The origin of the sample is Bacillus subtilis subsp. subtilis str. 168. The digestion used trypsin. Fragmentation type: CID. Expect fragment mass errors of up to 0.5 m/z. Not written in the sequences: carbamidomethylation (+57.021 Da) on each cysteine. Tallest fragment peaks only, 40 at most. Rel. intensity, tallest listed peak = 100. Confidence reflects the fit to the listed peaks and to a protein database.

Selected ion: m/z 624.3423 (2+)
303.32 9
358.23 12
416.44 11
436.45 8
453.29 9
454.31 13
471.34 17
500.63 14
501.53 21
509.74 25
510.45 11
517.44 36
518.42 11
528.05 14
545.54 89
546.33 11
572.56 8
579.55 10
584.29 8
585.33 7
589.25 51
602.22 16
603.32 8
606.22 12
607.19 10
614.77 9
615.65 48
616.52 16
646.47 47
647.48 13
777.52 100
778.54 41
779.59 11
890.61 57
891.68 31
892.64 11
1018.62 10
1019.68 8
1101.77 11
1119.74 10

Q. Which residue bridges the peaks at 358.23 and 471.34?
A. Peak-to-peak difference 113.11; matches leucine or isoleucine (L/I), residue mass 113.08.

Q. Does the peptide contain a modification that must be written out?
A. None.

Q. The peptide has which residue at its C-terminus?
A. Lysine, symbol K.

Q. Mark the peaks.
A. 303.32 = y2 | 358.23 = b4 | 416.44 = y3 | 453.29 = b5-H2O | 454.31 = b5-NH3 | 471.34 = b5 | 517.44 = y4 | 518.42 = y4 M+1 | 545.54 = y9²⁺ | 584.29 = b6-H2O | 615.65 = precursor-H2O²⁺ | 646.47 = y5 | 647.48 = y5 M+1 | 777.52 = y6 | 778.54 = y6 M+1 | 890.61 = y7 | 891.68 = y7 M+1 | 1018.62 = y8 | 1101.77 = b10

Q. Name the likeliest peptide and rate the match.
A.
1. SAAQLMETIRK (99%)